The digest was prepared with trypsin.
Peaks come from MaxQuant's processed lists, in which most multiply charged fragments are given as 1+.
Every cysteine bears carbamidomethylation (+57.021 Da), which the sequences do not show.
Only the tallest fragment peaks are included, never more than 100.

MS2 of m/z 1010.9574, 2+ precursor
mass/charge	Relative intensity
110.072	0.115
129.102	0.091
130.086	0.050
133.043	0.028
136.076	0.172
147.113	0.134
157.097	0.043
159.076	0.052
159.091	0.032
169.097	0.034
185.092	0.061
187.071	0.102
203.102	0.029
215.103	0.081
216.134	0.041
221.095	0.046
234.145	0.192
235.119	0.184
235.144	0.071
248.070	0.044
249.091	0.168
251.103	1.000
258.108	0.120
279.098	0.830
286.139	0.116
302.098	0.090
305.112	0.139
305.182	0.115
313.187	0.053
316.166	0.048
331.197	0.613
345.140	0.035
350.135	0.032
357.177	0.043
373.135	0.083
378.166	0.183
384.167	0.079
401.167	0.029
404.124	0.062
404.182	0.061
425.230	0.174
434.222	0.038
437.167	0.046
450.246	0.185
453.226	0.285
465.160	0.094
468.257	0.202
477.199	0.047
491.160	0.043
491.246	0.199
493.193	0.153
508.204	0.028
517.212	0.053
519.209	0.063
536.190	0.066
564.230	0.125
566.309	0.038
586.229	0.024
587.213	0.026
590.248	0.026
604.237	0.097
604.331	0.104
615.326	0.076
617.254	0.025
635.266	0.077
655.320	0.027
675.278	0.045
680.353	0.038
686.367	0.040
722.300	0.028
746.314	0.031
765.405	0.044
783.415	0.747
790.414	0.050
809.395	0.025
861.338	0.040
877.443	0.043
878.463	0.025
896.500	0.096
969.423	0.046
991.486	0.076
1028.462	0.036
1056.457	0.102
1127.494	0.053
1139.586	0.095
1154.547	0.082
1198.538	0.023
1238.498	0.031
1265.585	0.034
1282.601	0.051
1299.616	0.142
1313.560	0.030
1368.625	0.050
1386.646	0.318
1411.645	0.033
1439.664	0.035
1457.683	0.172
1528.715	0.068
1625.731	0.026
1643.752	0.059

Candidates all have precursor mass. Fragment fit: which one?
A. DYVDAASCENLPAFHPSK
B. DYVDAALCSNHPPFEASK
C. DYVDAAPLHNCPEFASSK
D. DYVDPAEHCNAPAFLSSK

A, namely DYVDAASCENLPAFHPSK. Matching b and y ions: 21 for A, 13 for B, 11 for C and 8 for D.

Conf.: secure
Ions assigned:
imm H: 110.072
y1-H2O+: 129.102
y1-NH3+: 130.086
imm C(cam): 133.043
imm Y: 136.076
y1+: 147.113
PS-CO internal: 157.097
AS internal: 159.076
PA internal: 169.097
PS internal: 185.092
DA internal: 187.071
VD internal: 215.103
y2-H2O+: 216.134
y2+: 234.145
HP internal: 235.119
SC internal: 248.070
a2+: 251.103
DAA internal: 258.108
b2+: 279.098
VDA internal: 286.139
y3-H2O+: 313.187
PAF internal: 316.166
y3+: 331.197
DAAS internal: 345.140
ENL internal: 357.177
b3+: 378.166
CEN internal: 404.124
y4-H2O+: 450.246
PAFH internal: 453.226
y4+: 468.257
b4+: 493.193
b5+: 564.230
y5+: 615.326
b6-H2O+: 617.254
b6+: 635.266
y6+: 686.367
b7+: 722.300
y7-H2O+: 765.405
y7+: 783.415
y8+: 896.500
y10+: 1139.586
b11+: 1238.498
y11+: 1299.616
y12-H2O+: 1368.625
y12+: 1386.646
y13-H2O+: 1439.664
y13+: 1457.683
y14+: 1528.715
y15-H2O+: 1625.731
y15+: 1643.752